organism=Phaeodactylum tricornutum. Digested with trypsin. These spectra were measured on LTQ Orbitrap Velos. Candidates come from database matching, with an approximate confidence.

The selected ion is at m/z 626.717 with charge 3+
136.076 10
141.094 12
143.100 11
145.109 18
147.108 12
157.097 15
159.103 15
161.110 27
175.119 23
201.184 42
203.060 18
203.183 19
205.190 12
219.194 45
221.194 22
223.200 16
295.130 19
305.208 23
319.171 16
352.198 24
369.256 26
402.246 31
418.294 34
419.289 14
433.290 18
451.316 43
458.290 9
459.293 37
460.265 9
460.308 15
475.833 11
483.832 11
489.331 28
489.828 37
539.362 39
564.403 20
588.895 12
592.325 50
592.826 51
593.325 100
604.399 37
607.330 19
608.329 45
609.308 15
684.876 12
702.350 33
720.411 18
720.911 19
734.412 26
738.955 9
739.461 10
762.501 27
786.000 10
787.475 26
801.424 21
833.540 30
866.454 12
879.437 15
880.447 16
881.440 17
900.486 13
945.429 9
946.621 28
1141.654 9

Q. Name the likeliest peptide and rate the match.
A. (itraq8)-K(itraq8)GALVVGAGDVGAR
Reliability: firm, 99%
Could also be: none

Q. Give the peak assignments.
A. 175.119 [y1], 369.256 [b1 2+], 402.246 [y4], 433.290 [b3 2+], 489.828 [b4 2+], 539.362 [b5 2+], 588.895 [b6 2+], 702.350 [y8], 738.955 [b10 2+], 739.461 [b10 2+ M+1], 801.424 [y9], 900.486 [y10], 1141.654 [y13]

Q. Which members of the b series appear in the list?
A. b1, b3, b4, b5, b6 and b10.

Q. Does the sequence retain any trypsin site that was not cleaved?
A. 1, after K1.

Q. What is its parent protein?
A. Uncharacterized protein (PHATRDRAFT_42658, B7FP34), residues 372 to 385.